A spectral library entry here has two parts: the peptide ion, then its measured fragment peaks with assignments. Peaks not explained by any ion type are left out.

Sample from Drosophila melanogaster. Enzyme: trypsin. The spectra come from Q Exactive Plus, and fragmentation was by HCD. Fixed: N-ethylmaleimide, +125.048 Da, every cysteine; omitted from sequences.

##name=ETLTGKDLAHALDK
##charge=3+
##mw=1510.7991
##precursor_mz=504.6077
Product m/z | rel. int. | annotation
--- | --- | ---
110.07 | 576 | immonium H
129.10 | 999 | y_1-H2O
130.09 | 304 | y_1-NH3
147.11 | 566 | y_1
203.10 | 197 | a_2
213.09 | 182 | b_2-H2O
231.10 | 151 | b_2
262.14 | 105 | y_2
292.16 | 229 | y_5++
326.17 | 77 | b_3-H2O
327.68 | 63 | y_6++
375.22 | 94 | y_3
384.22 | 90 | y_7++
390.22 | 126 | y_11+++
427.22 | 104 | b_4-H2O
427.91 | 91 | y_12+++
428.24 | 107 | y_12+++ iso1
437.21 | 66 | int. DLAH
446.26 | 228 | y_4
461.59 | 77 | y_13+++
498.60 | 934 | p-H2O+++
524.77 | 62 | b_10-H2O++
534.30 | 417 | y_10++
560.29 | 525 | b_11-H2O++
583.32 | 189 | y_5
584.82 | 457 | y_11++
641.36 | 409 | y_12++
654.36 | 102 | y_6
674.35 | 145 | b_13-H2O++
727.36 | 143 | b_7-H2O
882.47 | 143 | y_8
Assignment confidence: almost certain, 99%